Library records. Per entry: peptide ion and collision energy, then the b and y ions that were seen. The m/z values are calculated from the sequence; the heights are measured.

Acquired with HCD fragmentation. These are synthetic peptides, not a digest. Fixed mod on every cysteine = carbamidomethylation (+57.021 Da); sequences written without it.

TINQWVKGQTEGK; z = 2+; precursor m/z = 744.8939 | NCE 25
637.828(999) y11 2+|747.400(336) y7|846.468(326) y8|619.305(323) y6|204.134(286) y2|1032.547(228) y9|1274.649(197) y11|643.320(173) b5|215.139(148) b2|742.388(127) b6|
1285.654(121) b11|457.241(111) b4|329.182(89) b3|1055.563(89) b9|434.225(88) y4|1160.606(82) y10|147.113(51) y1|333.177(35) y3|694.370(33) y12 2+|1156.611(29) b10|
580.807(27) y10 2+

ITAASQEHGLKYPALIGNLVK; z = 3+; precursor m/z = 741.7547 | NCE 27
1005.063(999) y19 2+|1055.586(466) y20 2+|215.139(465) b2|924.588(419) y9|462.797(379) y9 2+|934.025(358) y17 2+|650.338(310) b12 2+|969.544(295) y18 2+|530.330(117) y5|1087.651(112) y10|
756.498(100) y7|761.959(100) y14 2+|147.113(95) y1|544.329(93) y10 2+|643.414(93) y6|827.535(83) y8|1008.511(78) b10|932.999(68) b18 2+|890.509(64) y16 2+|1136.606(61) b11|
568.807(57) b11 2+|826.480(54) y15 2+|286.176(53) b3|357.213(48) b4|790.925(43) b15 2+|847.467(41) b16 2+|444.245(41) b5|698.865(39) b13 2+|989.541(38) b19 2+|1299.669(36) b12|
734.383(31) b14 2+|246.181(31) y2|895.427(28) b9|693.429(25) y13 2+|701.346(23) b7|608.377(22) y11 2+

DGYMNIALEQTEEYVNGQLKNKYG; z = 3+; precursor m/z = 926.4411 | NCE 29
1042.518(999) y18 2+|336.119(780) b3|1007.000(482) y17 2+|950.458(330) y16 2+|1156.082(286) y20 2+|1099.060(258) y19 2+|694.286(202) b6|609.336(193) y5|885.936(175) y15 2+|1021.543(165) y9|
1221.602(165) y21 2+|581.202(144) b5|1120.611(142) y10|907.500(102) y8|821.907(101) y14 2+|367.198(99) y3|1412.717(95) y12|173.056(91) b2|511.275(88) y9 2+|467.159(82) b4|
239.103(73) y2|722.420(63) y6|765.324(55) b7

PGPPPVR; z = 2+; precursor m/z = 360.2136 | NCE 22
283.176(999) y5 2+|622.367(343) y6|468.293(195) y4|565.346(186) y5|155.081(138) b2|371.240(37) y3|234.650(34) y4 2+|311.687(31) y6 2+|252.134(26) b3|175.119(19) y1|
349.187(11) b4|545.308(11) b6